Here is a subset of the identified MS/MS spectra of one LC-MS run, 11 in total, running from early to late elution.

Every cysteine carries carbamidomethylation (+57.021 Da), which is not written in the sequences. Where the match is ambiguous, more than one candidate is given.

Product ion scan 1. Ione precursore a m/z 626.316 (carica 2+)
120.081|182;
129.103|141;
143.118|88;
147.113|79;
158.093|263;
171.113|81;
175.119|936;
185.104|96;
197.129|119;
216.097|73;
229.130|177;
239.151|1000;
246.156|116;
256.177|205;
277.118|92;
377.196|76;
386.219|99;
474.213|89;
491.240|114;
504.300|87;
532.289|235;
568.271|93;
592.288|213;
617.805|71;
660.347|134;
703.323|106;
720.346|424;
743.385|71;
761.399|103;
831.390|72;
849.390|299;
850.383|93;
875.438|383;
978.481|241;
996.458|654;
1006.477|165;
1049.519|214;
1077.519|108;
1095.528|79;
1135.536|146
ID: VRFEQTNMAR - 0.99
Theoretical neutral mass: 1250.6190 Da | Intensity explained: 88% | Cleavages seen: 8 of 9 | Protein: Protein UshA [includes: UDP-sugar hydrolase and 5'-nucleotidase] (ushA, B4F1P5) | Location: 380-389 | Measured neutral mass: 1250.617 Da
Fragment assignments:
120.081|182 "immonium F";
129.103|141 "unassigned";
143.118|88 "unassigned";
147.113|79 "unassigned";
158.093|263 "y1-NH3";
171.113|81 "unassigned";
175.119|936 "y1";
185.104|96 "unassigned";
197.129|119 "unassigned";
216.097|73 "int TN";
229.130|177 "y2-NH3";
239.151|1000 "b2-NH3";
246.156|116 "y2";
256.177|205 "b2";
277.118|92 "int FE";
377.196|76 "y3";
386.219|99 "b3-NH3";
474.213|89 "y4-NH3";
491.240|114 "y4";
504.300|87 "unassigned";
532.289|235 "b4";
568.271|93 "y9-NH3 2+";
592.288|213 "y5";
617.805|71 "p-NH3 2+";
660.347|134 "b5";
703.323|106 "y6-NH3";
720.346|424 "y6";
743.385|71 "b6-H2O";
761.399|103 "b6";
831.390|72 "unassigned";
849.390|299 "y7";
850.383|93 "unassigned";
875.438|383 "b7";
978.481|241 "a8";
996.458|654 "y8";
1006.477|165 "b8";
1049.519|214 "a9";
1077.519|108 "b9";
1095.528|79 "unassigned";
1135.536|146 "y9-NH3"

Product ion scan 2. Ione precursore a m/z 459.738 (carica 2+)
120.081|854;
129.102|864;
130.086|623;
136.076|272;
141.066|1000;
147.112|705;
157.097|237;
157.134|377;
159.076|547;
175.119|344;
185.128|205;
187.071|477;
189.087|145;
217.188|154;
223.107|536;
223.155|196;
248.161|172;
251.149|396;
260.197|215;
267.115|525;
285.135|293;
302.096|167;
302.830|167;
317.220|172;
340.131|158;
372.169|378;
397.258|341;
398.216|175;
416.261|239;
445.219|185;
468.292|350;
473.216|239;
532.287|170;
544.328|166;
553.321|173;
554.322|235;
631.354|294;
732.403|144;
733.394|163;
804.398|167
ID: ADTSFHLK - 0.99
Theoretical neutral mass: 917.4607 Da | Intensity explained: 46% | Cleavages seen: 6 of 7 | Protein: ATP synthase epsilon chain (atpC, B4F0E8) | Location: 2-9 | Measured neutral mass: 917.461 Da
Fragment assignments:
120.081|854 "immonium F";
129.102|864 "y1-H2O";
130.086|623 "y1-NH3";
136.076|272 "unassigned";
141.066|1000 "unassigned";
147.112|705 "y1";
157.097|237 "unassigned";
157.134|377 "unassigned";
159.076|547 "a2";
175.119|344 "unassigned";
185.128|205 "unassigned";
187.071|477 "b2";
189.087|145 "unassigned";
217.188|154 "unassigned";
223.107|536 "unassigned";
223.155|196 "unassigned";
248.161|172 "unassigned";
251.149|396 "unassigned";
260.197|215 "y2";
267.115|525 "unassigned";
285.135|293 "unassigned";
302.096|167 "unassigned";
302.830|167 "unassigned";
317.220|172 "unassigned";
340.131|158 "unassigned";
372.169|378 "int SFH";
397.258|341 "y3";
398.216|175 "int FHL";
416.261|239 "unassigned";
445.219|185 "unassigned";
468.292|350 "unassigned";
473.216|239 "int TSFH";
532.287|170 "unassigned";
544.328|166 "y4";
553.321|173 "unassigned";
554.322|235 "unassigned";
631.354|294 "y5";
732.403|144 "y6";
733.394|163 "unassigned";
804.398|167 "unassigned"

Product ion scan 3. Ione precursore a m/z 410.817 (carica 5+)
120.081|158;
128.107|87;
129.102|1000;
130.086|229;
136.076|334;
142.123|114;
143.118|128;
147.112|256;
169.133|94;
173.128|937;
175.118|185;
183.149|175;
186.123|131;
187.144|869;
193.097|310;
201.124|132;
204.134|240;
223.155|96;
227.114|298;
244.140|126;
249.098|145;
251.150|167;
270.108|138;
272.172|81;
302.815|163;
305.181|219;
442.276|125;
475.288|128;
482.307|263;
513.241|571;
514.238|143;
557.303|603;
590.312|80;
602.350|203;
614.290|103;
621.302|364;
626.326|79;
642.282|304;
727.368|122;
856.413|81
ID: TISRPGDEPLKEHDGITGK - 0.90
Theoretical neutral mass: 2049.0491 Da | Intensity explained: 36% | Cleavages seen: 7 of 18 | Protein: tRNA/rRNA methyltransferase (PMI0401, B4EUY2) | Location: 95-113 | Measured neutral mass: 2049.049 Da
Fragment assignments:
120.081|158 "unassigned";
128.107|87 "unassigned";
129.102|1000 "y1-H2O";
130.086|229 "y1-NH3";
136.076|334 "unassigned";
142.123|114 "unassigned";
143.118|128 "unassigned";
147.112|256 "y1";
169.133|94 "unassigned";
173.128|937 "unassigned";
175.118|185 "unassigned";
183.149|175 "unassigned";
186.123|131 "y2-H2O";
187.144|869 "a2";
193.097|310 "unassigned";
201.124|132 "y4-NH3 2+";
204.134|240 "y2";
223.155|96 "unassigned";
227.114|298 "unassigned";
244.140|126 "unassigned";
249.098|145 "unassigned";
251.150|167 "unassigned";
270.108|138 "int PGD";
272.172|81 "unassigned";
302.815|163 "unassigned";
305.181|219 "y3";
442.276|125 "unassigned";
475.288|128 "y5";
482.307|263 "unassigned";
513.241|571 "unassigned";
514.238|143 "unassigned";
557.303|603 "unassigned";
590.312|80 "y6";
602.350|203 "unassigned";
614.290|103 "unassigned";
621.302|364 "unassigned";
626.326|79 "unassigned";
642.282|304 "unassigned";
727.368|122 "b7";
856.413|81 "b8"

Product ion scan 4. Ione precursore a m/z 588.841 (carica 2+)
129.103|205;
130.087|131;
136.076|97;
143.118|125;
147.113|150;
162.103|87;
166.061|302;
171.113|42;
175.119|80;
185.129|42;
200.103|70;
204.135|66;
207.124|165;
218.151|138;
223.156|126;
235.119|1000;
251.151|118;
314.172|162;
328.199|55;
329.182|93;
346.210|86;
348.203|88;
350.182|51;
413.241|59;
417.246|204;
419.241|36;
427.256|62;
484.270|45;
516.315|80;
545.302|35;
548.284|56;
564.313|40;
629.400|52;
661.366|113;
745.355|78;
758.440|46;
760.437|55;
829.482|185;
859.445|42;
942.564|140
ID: PHLAELVAQAK - 0.99
Theoretical neutral mass: 1175.6663 Da | Intensity explained: 81% | Cleavages seen: 9 of 10 | Protein: Phenylalanine--tRNA ligase alpha subunit (pheS, B4ETL0) | Location: 2-12 | Measured neutral mass: 1175.667 Da
Fragment assignments:
129.103|205 "y1-H2O";
130.087|131 "y1-NH3";
136.076|97 "unassigned";
143.118|125 "int VA-CO";
147.113|150 "y1";
162.103|87 "unassigned";
166.061|302 "unassigned";
171.113|42 "int VA";
175.119|80 "unassigned";
185.129|42 "int LA";
200.103|70 "int AQ";
204.135|66 "unassigned";
207.124|165 "a2";
218.151|138 "y2";
223.156|126 "int HL-CO";
235.119|1000 "b2";
251.151|118 "int HL";
314.172|162 "int LAE";
328.199|55 "y3-H2O";
329.182|93 "y3-NH3";
346.210|86 "y3";
348.203|88 "b3";
350.182|51 "unassigned";
413.241|59 "int AELV";
417.246|204 "y4";
419.241|36 "b4";
427.256|62 "int LAEL";
484.270|45 "unassigned";
516.315|80 "y5";
545.302|35 "unassigned";
548.284|56 "b5";
564.313|40 "unassigned";
629.400|52 "y6";
661.366|113 "b6";
745.355|78 "unassigned";
758.440|46 "y7";
760.437|55 "b7";
829.482|185 "y8";
859.445|42 "unassigned";
942.564|140 "y9"

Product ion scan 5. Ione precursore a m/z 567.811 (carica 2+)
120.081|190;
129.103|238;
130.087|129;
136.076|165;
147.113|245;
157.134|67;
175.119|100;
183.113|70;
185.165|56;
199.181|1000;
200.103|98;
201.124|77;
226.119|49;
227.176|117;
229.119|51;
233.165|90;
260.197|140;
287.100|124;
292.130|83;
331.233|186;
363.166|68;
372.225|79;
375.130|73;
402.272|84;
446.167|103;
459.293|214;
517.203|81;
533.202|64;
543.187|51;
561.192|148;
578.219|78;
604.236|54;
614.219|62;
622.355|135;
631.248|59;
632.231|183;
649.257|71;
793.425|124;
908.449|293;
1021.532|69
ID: LLDGNYGAAIK - 0.99
Theoretical neutral mass: 1133.6081 Da | Intensity explained: 68% | Cleavages seen: 9 of 10 | Protein: Outer membrane protein assembly factor BamD (bamD, B4EUX3) | Location: 44-54 | Measured neutral mass: 1133.607 Da
Fragment assignments:
120.081|190 "unassigned";
129.103|238 "y1-H2O";
130.087|129 "y1-NH3";
136.076|165 "immonium Y";
147.113|245 "y1";
157.134|67 "unassigned";
175.119|100 "unassigned";
183.113|70 "unassigned";
185.165|56 "unassigned";
199.181|1000 "a2";
200.103|98 "int GAA";
201.124|77 "int LD-CO";
226.119|49 "unassigned";
227.176|117 "b2";
229.119|51 "int LD";
233.165|90 "unassigned";
260.197|140 "y2";
287.100|124 "int DGN";
292.130|83 "int YGA";
331.233|186 "y3";
363.166|68 "int YGAA";
372.225|79 "unassigned";
375.130|73 "unassigned";
402.272|84 "y4";
446.167|103 "unassigned";
459.293|214 "y5";
517.203|81 "unassigned";
533.202|64 "unassigned";
543.187|51 "unassigned";
561.192|148 "unassigned";
578.219|78 "unassigned";
604.236|54 "unassigned";
614.219|62 "unassigned";
622.355|135 "y6";
631.248|59 "unassigned";
632.231|183 "unassigned";
649.257|71 "unassigned";
793.425|124 "y8";
908.449|293 "y9";
1021.532|69 "y10"

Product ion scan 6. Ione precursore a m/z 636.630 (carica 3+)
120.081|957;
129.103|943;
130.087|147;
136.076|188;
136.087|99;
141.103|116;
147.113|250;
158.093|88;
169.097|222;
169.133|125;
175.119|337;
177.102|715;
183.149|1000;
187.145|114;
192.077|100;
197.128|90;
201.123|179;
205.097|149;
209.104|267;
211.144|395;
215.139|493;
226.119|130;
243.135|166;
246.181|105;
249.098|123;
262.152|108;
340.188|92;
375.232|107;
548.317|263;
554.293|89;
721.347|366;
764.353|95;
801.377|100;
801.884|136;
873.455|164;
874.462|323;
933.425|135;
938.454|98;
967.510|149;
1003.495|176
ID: IESM(+15.99)VENRPDWCISR - 0.90
Theoretical neutral mass: 1906.8666 Da | Intensity explained: 18% | Cleavages seen: 6 of 14 | Protein: Isoleucine--tRNA ligase (ileS, B4F2T5) | Location: 451-465 | Measured neutral mass: 1906.868 Da
Fragment assignments:
120.081|957 "unassigned";
129.103|943 "unassigned";
130.087|147 "unassigned";
136.076|188 "unassigned";
136.087|99 "unassigned";
141.103|116 "unassigned";
147.113|250 "unassigned";
158.093|88 "y1-NH3";
169.097|222 "unassigned";
169.133|125 "unassigned";
175.119|337 "y1";
177.102|715 "unassigned";
183.149|1000 "unassigned";
187.145|114 "unassigned";
192.077|100 "unassigned";
197.128|90 "unassigned";
201.123|179 "unassigned";
205.097|149 "unassigned";
209.104|267 "unassigned";
211.144|395 "unassigned";
215.139|493 "a2";
226.119|130 "unassigned";
243.135|166 "b2";
246.181|105 "unassigned";
249.098|123 "unassigned";
262.152|108 "y2";
340.188|92 "unassigned";
375.232|107 "y3";
548.317|263 "unassigned";
554.293|89 "unassigned";
721.347|366 "y5";
764.353|95 "unassigned";
801.377|100 "unassigned";
801.884|136 "unassigned";
873.455|164 "unassigned";
874.462|323 "unassigned";
933.425|135 "y7";
938.454|98 "unassigned";
967.510|149 "unassigned";
1003.495|176 "unassigned"

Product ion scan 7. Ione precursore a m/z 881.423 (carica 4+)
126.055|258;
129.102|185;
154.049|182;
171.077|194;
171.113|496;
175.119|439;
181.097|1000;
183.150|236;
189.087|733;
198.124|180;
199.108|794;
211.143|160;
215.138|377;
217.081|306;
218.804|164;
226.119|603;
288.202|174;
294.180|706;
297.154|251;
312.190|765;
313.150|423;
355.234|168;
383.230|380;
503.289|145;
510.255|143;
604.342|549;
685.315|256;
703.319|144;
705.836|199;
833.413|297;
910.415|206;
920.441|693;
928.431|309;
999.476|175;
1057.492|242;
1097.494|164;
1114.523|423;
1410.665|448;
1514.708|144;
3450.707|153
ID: SEPTLAPQSSVADKDPLMSGTPAQGHSNDTSLQR - 0.90
Theoretical neutral mass: 3521.6693 Da | Intensity explained: 53% | Cleavages seen: 9 of 33 | Protein: Cell division protein ZipA (zipA, B4EZR3) | Location: 84-117 | Measured neutral mass: 3521.663 Da
Fragment assignments:
126.055|258 "unassigned";
129.102|185 "unassigned";
154.049|182 "unassigned";
171.077|194 "unassigned";
171.113|496 "unassigned";
175.119|439 "y1";
181.097|1000 "unassigned";
183.150|236 "unassigned";
189.087|733 "a2";
198.124|180 "unassigned";
199.108|794 "unassigned";
211.143|160 "unassigned";
215.138|377 "unassigned";
217.081|306 "b2";
218.804|164 "unassigned";
226.119|603 "unassigned";
288.202|174 "unassigned";
294.180|706 "int PTL-H2O";
297.154|251 "int APQ";
312.190|765 "int PTL";
313.150|423 "int PQS";
355.234|168 "unassigned";
383.230|380 "int PTLA";
503.289|145 "y4";
510.255|143 "b5-H2O";
604.342|549 "y5";
685.315|256 "unassigned";
703.319|144 "unassigned";
705.836|199 "y13 2+";
833.413|297 "y7";
910.415|206 "unassigned";
920.441|693 "y8";
928.431|309 "unassigned";
999.476|175 "unassigned";
1057.492|242 "y9";
1097.494|164 "y10-NH3";
1114.523|423 "y10";
1410.665|448 "y13";
1514.708|144 "unassigned";
3450.707|153 "unassigned"

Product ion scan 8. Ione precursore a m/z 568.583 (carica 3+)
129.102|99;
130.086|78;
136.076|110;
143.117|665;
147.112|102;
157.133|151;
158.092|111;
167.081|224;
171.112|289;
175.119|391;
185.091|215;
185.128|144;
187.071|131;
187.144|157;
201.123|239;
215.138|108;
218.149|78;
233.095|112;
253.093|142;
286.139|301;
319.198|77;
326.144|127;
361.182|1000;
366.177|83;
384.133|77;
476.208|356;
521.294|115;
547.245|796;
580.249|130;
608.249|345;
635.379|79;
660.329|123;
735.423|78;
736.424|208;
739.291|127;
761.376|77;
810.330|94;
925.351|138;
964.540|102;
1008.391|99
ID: EMLDHMADTLADGER - 0.90
Theoretical neutral mass: 1702.7291 Da | Intensity explained: 58% | Cleavages seen: 6 of 14 | Protein: Integration host factor subunit beta (ihfB, B4ET28) | Location: 28-42 | Measured neutral mass: 1702.727 Da
Fragment assignments:
129.102|99 "unassigned";
130.086|78 "unassigned";
136.076|110 "unassigned";
143.117|665 "unassigned";
147.112|102 "unassigned";
157.133|151 "int LA-CO";
158.092|111 "y1-NH3";
167.081|224 "unassigned";
171.112|289 "unassigned";
175.119|391 "y1";
185.091|215 "unassigned";
185.128|144 "int LA";
187.071|131 "int AD";
187.144|157 "int TL-CO";
201.123|239 "unassigned";
215.138|108 "int TL";
218.149|78 "unassigned";
233.095|112 "a2";
253.093|142 "int DH";
286.139|301 "unassigned";
319.198|77 "unassigned";
326.144|127 "unassigned";
361.182|1000 "y3";
366.177|83 "int LDH";
384.133|77 "int DHM";
476.208|356 "y4";
521.294|115 "unassigned";
547.245|796 "y5";
580.249|130 "unassigned";
608.249|345 "b5-H2O";
635.379|79 "unassigned";
660.329|123 "y6";
735.423|78 "unassigned";
736.424|208 "unassigned";
739.291|127 "b6-H2O";
761.376|77 "y7";
810.330|94 "b7-H2O";
925.351|138 "b8-H2O";
964.540|102 "unassigned";
1008.391|99 "unassigned"
Probably co-isolated: GLDITITTTAK [z=2] - y1 147.11, b2 171.11, y2 218.15, b3 286.14, y3 319.20, y5 521.29, y7 735.42

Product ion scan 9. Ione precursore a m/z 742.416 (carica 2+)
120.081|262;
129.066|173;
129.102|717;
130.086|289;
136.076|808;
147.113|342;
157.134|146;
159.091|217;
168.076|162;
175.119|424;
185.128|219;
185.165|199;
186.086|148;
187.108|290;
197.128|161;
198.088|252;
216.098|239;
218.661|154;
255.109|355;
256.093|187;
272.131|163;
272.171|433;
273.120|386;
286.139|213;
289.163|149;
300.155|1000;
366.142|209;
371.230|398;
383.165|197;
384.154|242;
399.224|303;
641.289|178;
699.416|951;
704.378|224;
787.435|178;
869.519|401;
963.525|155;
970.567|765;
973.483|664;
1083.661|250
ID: QGSQITGLPVTLNR - 0.99
Theoretical neutral mass: 1482.8154 Da | Intensity explained: 37% | Cleavages seen: 8 of 13 | Protein: N-acetylmuramoyl-L-alanine amidase (amiB, B4F202) | Location: 51-64 | Measured neutral mass: 1482.817 Da
Fragment assignments:
120.081|262 "unassigned";
129.066|173 "unassigned";
129.102|717 "unassigned";
130.086|289 "unassigned";
136.076|808 "unassigned";
147.113|342 "unassigned";
157.134|146 "unassigned";
159.091|217 "unassigned";
168.076|162 "b2-H2O";
175.119|424 "y1";
185.128|219 "unassigned";
185.165|199 "unassigned";
186.086|148 "b2";
187.108|290 "unassigned";
197.128|161 "unassigned";
198.088|252 "unassigned";
216.098|239 "unassigned";
218.661|154 "unassigned";
255.109|355 "b3-H2O";
256.093|187 "b3-NH3";
272.131|163 "y2-NH3";
272.171|433 "unassigned";
273.120|386 "b3";
286.139|213 "unassigned";
289.163|149 "y2";
300.155|1000 "unassigned";
366.142|209 "unassigned";
371.230|398 "unassigned";
383.165|197 "b4-H2O";
384.154|242 "b4-NH3";
399.224|303 "unassigned";
641.289|178 "unassigned";
699.416|951 "y6";
704.378|224 "unassigned";
787.435|178 "unassigned";
869.519|401 "y8";
963.525|155 "b10-H2O";
970.567|765 "y9";
973.483|664 "unassigned";
1083.661|250 "y10"

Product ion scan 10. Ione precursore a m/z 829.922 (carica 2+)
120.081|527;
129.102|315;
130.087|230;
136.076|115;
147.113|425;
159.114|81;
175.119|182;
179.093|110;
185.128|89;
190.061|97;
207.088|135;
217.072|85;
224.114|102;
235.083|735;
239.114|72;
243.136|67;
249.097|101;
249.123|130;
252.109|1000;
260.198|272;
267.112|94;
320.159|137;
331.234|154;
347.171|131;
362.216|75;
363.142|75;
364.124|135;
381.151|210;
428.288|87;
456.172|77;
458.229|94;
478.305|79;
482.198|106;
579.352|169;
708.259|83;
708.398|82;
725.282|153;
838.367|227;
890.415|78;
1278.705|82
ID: NHETNELLETFALK - 0.99
Theoretical neutral mass: 1657.8312 Da | Intensity explained: 83% | Cleavages seen: 11 of 13 | Protein: Aconitate hydratase B (acnB, B4F0Y3) | Location: 318-331 | Measured neutral mass: 1657.829 Da
Fragment assignments:
120.081|527 "immonium F";
129.102|315 "y1-H2O";
130.087|230 "y1-NH3";
136.076|115 "unassigned";
147.113|425 "y1";
159.114|81 "unassigned";
175.119|182 "unassigned";
179.093|110 "unassigned";
185.128|89 "int AL";
190.061|97 "unassigned";
207.088|135 "unassigned";
217.072|85 "unassigned";
224.114|102 "a2";
235.083|735 "b2-NH3";
239.114|72 "int HE-CO";
243.136|67 "int EL";
249.097|101 "int HE-H2O";
249.123|130 "int TF";
252.109|1000 "b2";
260.198|272 "y2";
267.112|94 "int HE";
320.159|137 "int TFA";
331.234|154 "y3";
347.171|131 "unassigned";
362.216|75 "unassigned";
363.142|75 "b3-H2O";
364.124|135 "b3-NH3";
381.151|210 "b3";
428.288|87 "unassigned";
456.172|77 "unassigned";
458.229|94 "int TNEL";
478.305|79 "y4";
482.198|106 "b4";
579.352|169 "y5";
708.259|83 "b6-NH3";
708.398|82 "y6";
725.282|153 "b6";
838.367|227 "b7";
890.415|78 "unassigned";
1278.705|82 "y11"

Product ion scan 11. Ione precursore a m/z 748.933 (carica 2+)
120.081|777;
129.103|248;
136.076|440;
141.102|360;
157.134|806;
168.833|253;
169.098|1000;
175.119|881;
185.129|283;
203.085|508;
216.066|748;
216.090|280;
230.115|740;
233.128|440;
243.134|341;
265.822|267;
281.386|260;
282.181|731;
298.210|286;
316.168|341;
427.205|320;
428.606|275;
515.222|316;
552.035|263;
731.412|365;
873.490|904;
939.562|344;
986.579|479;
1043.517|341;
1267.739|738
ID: TQPALLAASVAIWR - 0.90
Theoretical neutral mass: 1495.8511 Da | Intensity explained: 36% | Cleavages seen: 5 of 13 | Protein: Malonyl CoA-acyl carrier protein transacylase (fabD, B4ETC8) | Location: 62-75 | Measured neutral mass: 1495.851 Da
Fragment assignments:
120.081|777 "unassigned";
129.103|248 "unassigned";
136.076|440 "unassigned";
141.102|360 "unassigned";
157.134|806 "unassigned";
168.833|253 "unassigned";
169.098|1000 "unassigned";
175.119|881 "y1";
185.129|283 "unassigned";
203.085|508 "unassigned";
216.066|748 "unassigned";
216.090|280 "unassigned";
230.115|740 "b2";
233.128|440 "unassigned";
243.134|341 "unassigned";
265.822|267 "unassigned";
281.386|260 "unassigned";
282.181|731 "int PAL";
298.210|286 "int ALL";
316.168|341 "unassigned";
427.205|320 "unassigned";
428.606|275 "unassigned";
515.222|316 "unassigned";
552.035|263 "unassigned";
731.412|365 "y6";
873.490|904 "y8";
939.562|344 "unassigned";
986.579|479 "y9";
1043.517|341 "unassigned";
1267.739|738 "y12"

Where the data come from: Species in the dataset: Candida albicans and Proteus mirabilis HI4320. The sample: strain: HI4320; medium: KBM cell culture medium; treatment: none (unconditioned medium); time: 5 h. The protease used was trypsin. Instrument used: Q Exactive HF.